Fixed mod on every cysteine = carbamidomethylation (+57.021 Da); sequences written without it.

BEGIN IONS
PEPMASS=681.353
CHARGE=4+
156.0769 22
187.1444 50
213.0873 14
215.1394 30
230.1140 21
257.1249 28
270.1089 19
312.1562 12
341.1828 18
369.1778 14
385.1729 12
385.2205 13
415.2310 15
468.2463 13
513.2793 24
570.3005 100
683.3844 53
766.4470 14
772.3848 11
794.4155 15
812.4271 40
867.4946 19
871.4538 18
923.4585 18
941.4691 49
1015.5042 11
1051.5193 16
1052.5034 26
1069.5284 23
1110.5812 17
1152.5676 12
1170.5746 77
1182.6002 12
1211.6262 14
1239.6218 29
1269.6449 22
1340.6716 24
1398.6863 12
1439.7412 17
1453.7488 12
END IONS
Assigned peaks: 156.0769 [y1 +H] | 257.1249 [y2 +T] | 385.2205 [y3 +K] | 513.2793 [y5 +GA] | 570.3005 [y6 +G] | 683.3844 [y7 +L] | 812.4271 [y8 +E] | 941.4691 [y9 +E] | 1069.5284 [y10 +Q] | 1170.5746 [y11 +T] | 1269.6449 [y12 +V] | 1398.6863 [y13 +E] | 215.1394 [b2 +IT] | 1453.7488 [b14] | 794.4155 [y8-H2O] | 923.4585 [y9-H2O] | 1051.5193 [y10-H2O] | 1052.5034 [y10-NH3] | 1152.5676 [y11-H2O] | 187.1444 [a2] | 213.0873 [internal-PD] | 230.1140 [internal-TQ] | 270.1089 [internal-GPD] | 312.1562 [internal-PDV] | 369.1778 [internal-GPDV]
Candidate peptides:
1) ITGPDVVKAVTNEEVTQEELGGAKTH	0.99
PTMs: none; Calculated monoisotopic mass: 2721.3821 Da; Matched intensity: 75%; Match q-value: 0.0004; Species: Caenorhabditis elegans; Peptide ends: one end was not made by the enzyme; Residues whose order the peaks leave open: I1-T2, G3-E13, G22-A23

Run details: This sample is of Caenorhabditis elegans origin. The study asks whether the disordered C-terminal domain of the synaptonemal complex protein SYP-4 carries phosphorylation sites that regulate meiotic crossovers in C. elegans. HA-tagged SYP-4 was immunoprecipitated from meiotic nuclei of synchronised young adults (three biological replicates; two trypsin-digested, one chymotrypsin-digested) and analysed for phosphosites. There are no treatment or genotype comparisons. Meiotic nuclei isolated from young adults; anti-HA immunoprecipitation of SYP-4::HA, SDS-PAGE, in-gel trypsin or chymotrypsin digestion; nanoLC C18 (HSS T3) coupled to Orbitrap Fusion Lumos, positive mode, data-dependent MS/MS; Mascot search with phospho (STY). Experimental condition: strain: syp-4::ha(ie29); gfp::cosa-1(meIs8); genotype: HA-tagged SYP-4, GFP-tagged COSA-1; material: meiotic nuclei from germline; time: young adult (48 hours after L1); medium: peptone-enriched nematode growth medium with E. coli OP50; treatment: bait: anti-HA antibody (SYP-4::HA); extract: anti-HA immunoprecipitation, in-gel digestion. Proteins were digested with chymotrypsin.